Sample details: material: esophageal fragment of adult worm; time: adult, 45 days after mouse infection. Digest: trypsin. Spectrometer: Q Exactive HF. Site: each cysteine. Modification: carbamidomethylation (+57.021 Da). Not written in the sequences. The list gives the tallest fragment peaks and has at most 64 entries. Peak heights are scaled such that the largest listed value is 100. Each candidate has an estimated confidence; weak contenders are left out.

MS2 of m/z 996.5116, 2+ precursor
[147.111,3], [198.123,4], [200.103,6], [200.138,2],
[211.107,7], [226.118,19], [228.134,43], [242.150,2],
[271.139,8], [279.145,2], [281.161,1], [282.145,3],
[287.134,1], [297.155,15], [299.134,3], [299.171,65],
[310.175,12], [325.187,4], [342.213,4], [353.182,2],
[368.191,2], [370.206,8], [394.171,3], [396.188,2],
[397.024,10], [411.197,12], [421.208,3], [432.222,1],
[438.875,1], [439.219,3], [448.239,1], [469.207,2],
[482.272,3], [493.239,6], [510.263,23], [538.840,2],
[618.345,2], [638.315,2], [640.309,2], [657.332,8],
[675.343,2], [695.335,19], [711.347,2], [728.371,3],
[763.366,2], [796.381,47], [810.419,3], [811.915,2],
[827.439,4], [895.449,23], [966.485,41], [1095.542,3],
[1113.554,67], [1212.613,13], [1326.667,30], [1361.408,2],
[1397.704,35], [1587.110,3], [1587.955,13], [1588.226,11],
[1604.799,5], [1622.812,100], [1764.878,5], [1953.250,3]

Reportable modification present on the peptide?
Modifications to report: none.

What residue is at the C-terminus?
K = lysine.

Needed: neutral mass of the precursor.
In daltons, 1991.009, from (m/z − 1.00728) × 2.

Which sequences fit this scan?
1. VQAAPQANVFAVTGQAEYK (99%)

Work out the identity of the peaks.
1622.812 = y15; 1113.554 = y10; 299.171 = b3; 796.381 = y7; 228.134 = b2; 966.485 = y9; 1397.704 = y13; 1326.667 = y12; 510.263 = internal-PQANV; 895.449 = y8; 695.335 = y6; 226.118 = internal-PQ; 297.155 = internal-APQ; 1212.613 = y11; 411.197 = internal-PQAN; 310.175 = y2; 370.206 = b4; 657.332 = internal-PQANVF; 271.139 = internal-QAA; 211.107 = b2-NH3; 200.103 = internal-QA; 1604.799 = y15-H2O; 1764.878 = y17; 198.123 = internal-PQ-CO; 342.213 = a4; 439.219 = y3; 147.111 = y1; 282.145 = b3-NH3; 421.208 = y3-H2O; 1095.542 = y10-H2O; 368.191 = internal-QAAP; 353.182 = b4-NH3; 200.138 = a2; 811.915 = y15 2+; 763.366 = b8-NH3; 638.315 = y5; 281.161 = b3-H2O; 432.222 = internal-ANVF; 287.134 = internal-TGQ

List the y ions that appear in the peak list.
y1, y2, y3, y5, y6, y7, y8, y9, y10, y11, y12, y13, y15 and y17.

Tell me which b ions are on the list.
b2, b3 and b4.

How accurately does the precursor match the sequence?
Calculation gives m/z 996.5129, hence an error of -1.3 ppm.